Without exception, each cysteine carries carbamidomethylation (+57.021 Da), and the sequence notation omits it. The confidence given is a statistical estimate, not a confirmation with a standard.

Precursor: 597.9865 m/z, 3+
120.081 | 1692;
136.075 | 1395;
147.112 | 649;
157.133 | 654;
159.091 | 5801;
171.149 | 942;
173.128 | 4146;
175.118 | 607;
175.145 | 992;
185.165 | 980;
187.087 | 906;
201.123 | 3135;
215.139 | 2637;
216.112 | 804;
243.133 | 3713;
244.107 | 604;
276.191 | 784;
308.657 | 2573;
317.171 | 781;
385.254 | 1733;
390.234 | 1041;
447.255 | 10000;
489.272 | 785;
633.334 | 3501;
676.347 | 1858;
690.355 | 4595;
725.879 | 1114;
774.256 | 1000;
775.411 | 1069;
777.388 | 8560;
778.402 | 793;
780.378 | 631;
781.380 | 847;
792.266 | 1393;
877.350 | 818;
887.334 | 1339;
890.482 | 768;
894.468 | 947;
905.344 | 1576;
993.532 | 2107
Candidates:
#1 IEVVGAMDHENLVPLR - probable, 90%
Formula: C78H130N22O24S
Theoretical neutral mass: 1790.9349 Da
Mass error: +1.5 ppm
Share of listed intensity explained: 17%
Bonds covered: 6 of 15
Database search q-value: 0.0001
Assignments: 175.12 y1; 215.14 a2; 243.13 b2; 385.25 y3; 489.27 y8^2+; 676.35 y12^2+; 725.88 y13^2+; 775.41 y14^2+

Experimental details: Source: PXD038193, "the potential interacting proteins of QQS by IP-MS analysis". The origin of the sample is Arabidopsis thaliana. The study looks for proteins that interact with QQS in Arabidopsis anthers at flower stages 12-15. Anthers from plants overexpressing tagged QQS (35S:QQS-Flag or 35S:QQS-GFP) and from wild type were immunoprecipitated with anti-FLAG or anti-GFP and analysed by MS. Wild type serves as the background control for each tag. Recorded for this sample: material: anthers; time: flower stage 12-15; genotype: wild type; extract: anti-FLAG immunoprecipitation. Proteins were subjected to digestion with trypsin. Fragmentation was carried out by HCD, with LTQ as the instrument.